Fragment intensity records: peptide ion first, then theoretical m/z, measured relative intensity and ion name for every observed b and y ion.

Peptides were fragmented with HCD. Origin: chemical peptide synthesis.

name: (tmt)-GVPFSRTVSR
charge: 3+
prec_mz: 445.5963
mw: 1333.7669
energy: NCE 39
data:
  175.119: 250  # y1
  262.151: 70  # y2
  287.192: 120  # b1
  309.688: 20  # y5 2+
  353.204: 30  # y6 2+
  361.219: 70  # y3
  386.260: 1000  # b2
  426.738: 10  # y7 2+
  437.261: 90  # b6 2+
  462.267: 200  # y4
  475.264: 190  # y8 2+
  483.313: 10  # b3
  487.785: 50  # b7 2+
  524.799: 20  # y9 2+
  537.319: 40  # b8 2+
  580.835: 100  # b9 2+
  630.381: 80  # b4
  717.413: 30  # b5
  949.521: 10  # y8

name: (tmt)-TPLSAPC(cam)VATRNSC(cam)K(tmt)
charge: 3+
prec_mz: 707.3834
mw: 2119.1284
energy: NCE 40
data:
  331.218: 1000  # b1
  376.276: 400  # y1
  497.769: 20  # y6 2+
  533.287: 60  # y7 2+
  536.306: 150  # y2
  541.355: 120  # b3
  582.821: 70  # y8 2+
  623.338: 200  # y3
  628.387: 320  # b4
  692.384: 40  # b11 2+
  699.424: 540  # b5
  711.363: 340  # y10 2+
  737.381: 250  # y4
  746.882: 140  # y11 2+
  790.398: 250  # y12 2+
  846.940: 130  # y13 2+
  893.482: 40  # y5
  895.466: 980  # y14 2+
  956.507: 130  # b7
  1065.567: 90  # y7
  1324.666: 50  # y9
  1421.719: 320  # y10
  1492.756: 60  # y11
  1579.788: 90  # y12

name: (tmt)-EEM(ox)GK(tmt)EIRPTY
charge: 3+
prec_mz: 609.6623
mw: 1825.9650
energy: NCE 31
data:
  380.182: 500  # y3
  589.810: 1000  # b6 2+
  596.848: 500  # y8 2+
  649.367: 1000  # y5

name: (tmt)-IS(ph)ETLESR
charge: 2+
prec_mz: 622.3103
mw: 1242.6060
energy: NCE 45
data:
  175.119: 690  # y1
  262.151: 1000  # y2
  343.254: 320  # b1
  391.194: 80  # y3
  504.278: 40  # y4
  605.325: 130  # y5
  734.368: 50  # y6

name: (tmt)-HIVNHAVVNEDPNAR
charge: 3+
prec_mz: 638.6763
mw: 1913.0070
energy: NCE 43
data:
  175.119: 130  # y1
  229.130: 20  # y4 2+
  240.660: 10  # b2 2+
  246.156: 30  # y2
  290.194: 20  # b3 2+
  347.216: 90  # b4 2+
  367.229: 350  # b1
  415.745: 310  # b5 2+
  451.264: 130  # b6 2+
  457.252: 1000  # y4
  480.313: 240  # b2
  500.798: 20  # b7 2+
  572.279: 30  # y5
  579.382: 180  # b3
  693.424: 420  # b4
  701.321: 10  # y6
  815.364: 40  # y7
  914.433: 50  # y8
  1013.501: 40  # y9
  1084.538: 20  # y10

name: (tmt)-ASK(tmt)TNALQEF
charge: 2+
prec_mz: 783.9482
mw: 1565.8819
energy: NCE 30
data:
  166.086: 60  # y1
  295.129: 10  # y2
  301.207: 50  # b1
  388.239: 20  # b2
  423.187: 40  # y3
  480.798: 130  # b5 2+
  516.316: 330  # b6 2+
  536.271: 10  # y4
  572.858: 580  # b7 2+
  636.887: 1000  # b8 2+
  701.409: 970  # b9 2+
  745.497: 30  # b3
  846.545: 20  # b4
  960.588: 50  # b5
  1031.625: 70  # b6
  1144.709: 120  # b7
  1179.657: 20  # y8
  1266.689: 40  # y9
  1272.768: 30  # b8

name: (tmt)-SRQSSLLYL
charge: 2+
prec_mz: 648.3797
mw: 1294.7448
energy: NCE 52
data:
  132.102: 235  # y1
  295.165: 271  # y2
  317.202: 471  # b1
  344.701: 412  # b4 2+
  388.217: 1000  # b5 2+
  444.759: 188  # b6 2+
  473.303: 941  # b2
  601.362: 82  # b3
  688.394: 247  # b4
  775.426: 670  # b5
  888.510: 188  # b6

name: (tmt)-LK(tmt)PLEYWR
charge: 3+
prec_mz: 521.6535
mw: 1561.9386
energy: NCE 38
data:
  175.119: 471  # y1
  343.254: 177  # b1
  350.760: 373  # b2 2+
  361.198: 39  # y2
  399.286: 20  # b3 2+
  455.828: 137  # b4 2+
  520.349: 1000  # b5 2+
  524.262: 255  # y3
  601.881: 431  # b6 2+
  610.853: 255  # y7 2+
  653.304: 59  # y4
  700.512: 39  # b2
  766.388: 39  # y5
  863.441: 333  # y6
  1039.692: 20  # b5

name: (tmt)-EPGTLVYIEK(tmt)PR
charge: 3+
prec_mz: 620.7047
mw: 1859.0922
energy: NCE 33
data:
  175.119: 90  # y1
  272.172: 200  # y2
  315.218: 450  # y3 2+
  359.213: 690  # b1
  379.740: 40  # y4 2+
  436.282: 70  # y5 2+
  513.287: 30  # b3
  517.813: 190  # y6 2+
  567.348: 90  # y7 2+
  614.335: 270  # b4
  623.890: 50  # y8 2+
  629.430: 100  # y3
  674.414: 50  # y9 2+
  702.924: 30  # y10 2+
  727.419: 330  # b5
  751.451: 1000  # y11 2+
  758.472: 150  # y4
  794.971: 210  # b10 2+
  826.487: 210  # b6
  843.498: 50  # b11 2+
  871.556: 120  # y5
  989.551: 80  # b7
  1034.620: 160  # y6
  1133.688: 30  # y7
  1231.677: 50  # b9